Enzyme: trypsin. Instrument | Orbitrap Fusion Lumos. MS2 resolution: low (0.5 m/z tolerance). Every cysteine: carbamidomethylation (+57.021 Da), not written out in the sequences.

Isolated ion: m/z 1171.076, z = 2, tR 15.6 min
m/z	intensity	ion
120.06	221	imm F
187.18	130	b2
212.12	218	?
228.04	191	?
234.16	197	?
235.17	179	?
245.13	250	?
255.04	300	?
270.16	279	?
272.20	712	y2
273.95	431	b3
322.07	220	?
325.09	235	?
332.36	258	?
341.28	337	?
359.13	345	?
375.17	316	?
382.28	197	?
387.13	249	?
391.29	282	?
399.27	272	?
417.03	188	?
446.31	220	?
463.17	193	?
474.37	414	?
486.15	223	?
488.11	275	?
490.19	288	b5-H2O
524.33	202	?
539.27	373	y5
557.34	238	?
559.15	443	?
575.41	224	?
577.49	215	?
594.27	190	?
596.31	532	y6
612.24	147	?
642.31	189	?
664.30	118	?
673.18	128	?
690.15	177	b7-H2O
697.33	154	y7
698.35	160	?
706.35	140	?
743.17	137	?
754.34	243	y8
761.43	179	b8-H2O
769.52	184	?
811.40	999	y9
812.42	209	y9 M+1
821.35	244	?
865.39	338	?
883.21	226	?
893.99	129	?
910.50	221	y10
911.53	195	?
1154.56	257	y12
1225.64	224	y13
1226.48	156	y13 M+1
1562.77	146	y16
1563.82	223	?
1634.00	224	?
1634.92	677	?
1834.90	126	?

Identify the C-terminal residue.
R, that is, arginine.

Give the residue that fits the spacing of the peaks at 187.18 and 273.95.
The gap is 86.77, which matches serine (S), residue mass 87.03.

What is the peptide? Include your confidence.
ADSFSSLASSYAPFVGGTGPGLPR - 99%

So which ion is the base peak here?
It is y9 at m/z 811.40: the last 9 residues (GGTGPGLPR), charge 1+.

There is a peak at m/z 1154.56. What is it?
The ion y12 accounts for m/z 1154.56: the last 12 residues (PFVGGTGPGLPR), charge 1+.

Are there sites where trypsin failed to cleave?
Missed cleavages: none.